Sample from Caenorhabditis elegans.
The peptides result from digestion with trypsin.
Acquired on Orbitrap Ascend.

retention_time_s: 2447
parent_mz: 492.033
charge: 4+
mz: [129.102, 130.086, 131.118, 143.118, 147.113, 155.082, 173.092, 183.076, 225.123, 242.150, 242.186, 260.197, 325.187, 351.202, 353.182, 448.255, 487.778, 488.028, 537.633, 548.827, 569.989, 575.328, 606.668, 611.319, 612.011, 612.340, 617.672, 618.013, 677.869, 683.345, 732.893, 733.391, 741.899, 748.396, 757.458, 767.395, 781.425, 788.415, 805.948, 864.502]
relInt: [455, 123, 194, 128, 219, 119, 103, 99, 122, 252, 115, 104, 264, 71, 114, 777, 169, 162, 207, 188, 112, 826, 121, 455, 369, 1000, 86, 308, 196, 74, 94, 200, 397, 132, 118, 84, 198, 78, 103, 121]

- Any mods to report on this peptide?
  Negative.

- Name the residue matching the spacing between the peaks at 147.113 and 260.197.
  gap=113.084; residue=leucine or isoleucine (L/I); residue mass=113.084

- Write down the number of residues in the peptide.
  Residues: 17.

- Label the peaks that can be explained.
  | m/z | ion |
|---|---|
| 147.113 | y1 +K |
| 260.197 | y2 +I |
| 548.827 | y10(2+) |
| 677.869 | y12(2+) +EE |
| 741.899 | y13(2+) +Q |
| 805.948 | y14(2+) +K |
| 537.633 | y14(3+) |
| 575.328 | y15(3+) +L |
| 618.013 | y16(3+) +Q |
| 242.150 | b2 +LQ |
| 748.396 | b13(2+) |
| 129.102 | y1-H2O |
| 130.086 | y1-NH3 |
| 242.186 | y2-H2O |
| 732.893 | y13-H2O(2+) |
| 733.391 | y13-NH3(2+) |
| 225.123 | b2-NH3 |
| 788.415 | b14-NH3(2+) |
| 487.778 | p-NH3(4+) |
| 155.082 | GP internal |
| 488.028 | p-NH3(4+) M+1 |

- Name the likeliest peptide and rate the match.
  1) LQLKQEEIRADNGPIIK	99%

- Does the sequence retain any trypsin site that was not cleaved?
  Number missed: 2, directly after K4 and R9.

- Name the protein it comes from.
  Chromosome condensation protein dpy-27 (dpy-27, P48996), residues 807 to 823.